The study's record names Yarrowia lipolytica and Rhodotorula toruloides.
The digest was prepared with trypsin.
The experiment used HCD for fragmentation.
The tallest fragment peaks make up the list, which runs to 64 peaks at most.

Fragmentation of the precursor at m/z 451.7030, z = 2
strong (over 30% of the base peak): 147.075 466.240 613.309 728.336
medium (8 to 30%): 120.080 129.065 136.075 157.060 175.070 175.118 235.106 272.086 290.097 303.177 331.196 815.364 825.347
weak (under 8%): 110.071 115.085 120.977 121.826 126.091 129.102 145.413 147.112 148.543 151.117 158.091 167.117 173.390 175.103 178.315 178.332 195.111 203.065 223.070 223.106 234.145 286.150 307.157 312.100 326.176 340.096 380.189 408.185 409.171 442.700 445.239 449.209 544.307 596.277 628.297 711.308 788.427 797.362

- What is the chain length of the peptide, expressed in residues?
  The peptide is 7 residues long.

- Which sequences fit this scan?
  SSDFYQR
P(correct): 0.99
Lower-ranked matches: none found

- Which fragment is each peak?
    728.336 y5
  613.309 y4
  466.240 y3
  147.075 a2
  175.070 b2
  175.118 y1
  272.086 b3-H2O
  303.177 y2
  290.097 b3
  815.364 y6
  157.060 b2-H2O
  120.080 imm F
  136.075 imm Y
  286.150 y2-NH3
  797.362 y6-H2O
  408.185 y6^2
  307.157 y4^2
  442.700 precursor-H2O^2
  711.308 y5-NH3
  596.277 y4-NH3
  449.209 y3-NH3
  203.065 SD internal
  158.091 y1-NH3

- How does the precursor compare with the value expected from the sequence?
  The error is -1.7 ppm, given a calculated m/z of 451.7038.